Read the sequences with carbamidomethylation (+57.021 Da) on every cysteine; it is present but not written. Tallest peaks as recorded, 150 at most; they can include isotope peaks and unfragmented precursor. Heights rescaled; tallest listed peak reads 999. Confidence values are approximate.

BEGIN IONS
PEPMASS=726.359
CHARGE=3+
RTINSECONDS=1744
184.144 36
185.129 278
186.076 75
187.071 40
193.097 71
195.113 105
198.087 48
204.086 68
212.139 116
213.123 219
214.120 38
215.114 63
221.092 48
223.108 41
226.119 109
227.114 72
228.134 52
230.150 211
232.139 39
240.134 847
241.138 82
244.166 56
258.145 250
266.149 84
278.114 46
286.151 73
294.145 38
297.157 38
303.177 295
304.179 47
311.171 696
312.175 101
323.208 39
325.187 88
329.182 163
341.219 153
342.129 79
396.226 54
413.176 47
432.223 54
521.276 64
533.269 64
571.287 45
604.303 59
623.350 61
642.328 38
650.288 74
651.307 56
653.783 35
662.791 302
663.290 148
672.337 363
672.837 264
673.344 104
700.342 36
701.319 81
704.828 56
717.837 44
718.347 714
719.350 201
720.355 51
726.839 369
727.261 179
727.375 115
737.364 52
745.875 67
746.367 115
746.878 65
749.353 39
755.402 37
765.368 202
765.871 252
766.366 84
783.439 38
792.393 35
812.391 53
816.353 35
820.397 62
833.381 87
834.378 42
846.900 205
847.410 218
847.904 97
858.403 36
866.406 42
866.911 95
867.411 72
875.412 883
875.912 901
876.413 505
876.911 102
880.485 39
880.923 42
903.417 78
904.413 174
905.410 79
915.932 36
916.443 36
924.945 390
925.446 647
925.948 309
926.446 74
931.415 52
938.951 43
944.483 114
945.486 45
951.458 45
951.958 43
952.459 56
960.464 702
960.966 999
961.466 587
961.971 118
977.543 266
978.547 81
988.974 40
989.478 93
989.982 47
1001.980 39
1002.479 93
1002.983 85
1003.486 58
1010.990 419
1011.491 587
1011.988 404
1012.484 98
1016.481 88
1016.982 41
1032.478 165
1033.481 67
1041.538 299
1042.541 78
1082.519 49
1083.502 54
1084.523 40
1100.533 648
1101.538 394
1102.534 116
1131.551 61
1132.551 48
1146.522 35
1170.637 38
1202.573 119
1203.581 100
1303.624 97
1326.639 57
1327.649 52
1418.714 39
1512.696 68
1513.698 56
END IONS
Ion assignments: 187.071 is internal GE; 193.097 is internal GY-CO; 215.114 is y2-NH3; 221.092 is internal GY; 228.134 is internal AVG; 230.150 is a2; 232.139 is y2; 240.134 is b2-H2O; 241.138 is b2-H2O 13C; 258.145 is b2; 278.114 is internal GYG; 286.151 is y3-NH3; 294.145 is y6-NH3 2+; 303.177 is y3; 304.179 is y3 13C; 311.171 is b3-H2O; 312.175 is b3-H2O 13C; 329.182 is b3; 432.223 is y4; 533.269 is y5; 604.303 is y6; 672.337 is y13 2+; 672.837 is y13 2+ 13C; 673.344 is y13 2+ 13C2; 700.342 is y7-H2O; 701.319 is y7-NH3; 718.347 is y7; 719.350 is y7 13C; 720.355 is y7 13C2; 765.368 is y15 2+; 765.871 is y15 2+ 13C; 766.366 is y15 2+ 13C2; 816.353 is y8-NH3; 833.381 is y8; 834.378 is y8 13C; 846.900 is y16 2+; 866.406 is y17-H2O 2+; 875.412 is y17 2+; 875.912 is y17 2+ 13C; 876.413 is y17 2+ 13C2; 876.911 is y17 2+ 13C3; 903.417 is b9-H2O; 904.413 is y9; 905.410 is y9 13C; 915.932 is y18-H2O 2+; 924.945 is y18 2+; 925.446 is y18 2+ 13C; 925.948 is y18 2+ 13C2; 926.446 is y18 2+ 13C3; 951.458 is y19-H2O 2+; 951.958 is y19-H2O 2+ 13C; 952.459 is y19-H2O 2+ 13C2; 960.464 is y19 2+; 960.966 is y19 2+ 13C; 961.466 is y19 2+ 13C2; 961.971 is y19 2+ 13C3; 1001.980 is b20 2+; 1002.479 is y20-NH3 2+; 1002.983 is y20-NH3 2+ 13C; 1003.486 is y20-NH3 2+ 13C2; 1010.990 is y20 2+; 1011.491 is y20 2+ 13C; 1011.988 is y20 2+ 13C2; 1012.484 is y20 2+ 13C3; 1082.519 is y11-H2O; 1083.502 is y11-NH3; 1100.533 is y11; 1101.538 is y11 13C; 1102.534 is y11 13C2; 1326.639 is y13-NH3; 1327.649 is y13-NH3 13C; 1512.696 is y15-NH3; 1513.698 is y15-NH3 13C
Proposed peptide: (carb)-ITAVGYGESRPVADNATEAGR
Posterior probability: 0.90
Next best: n/a
PTMs: carbamylation on the N-terminus; Explained intensity: 71%; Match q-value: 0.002; Order not fixed by the main ion series: G7-E8, S9-R10, P11-V12

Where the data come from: Protein cleavage by trypsin. Instrument = Q Exactive; fragmentation = HCD.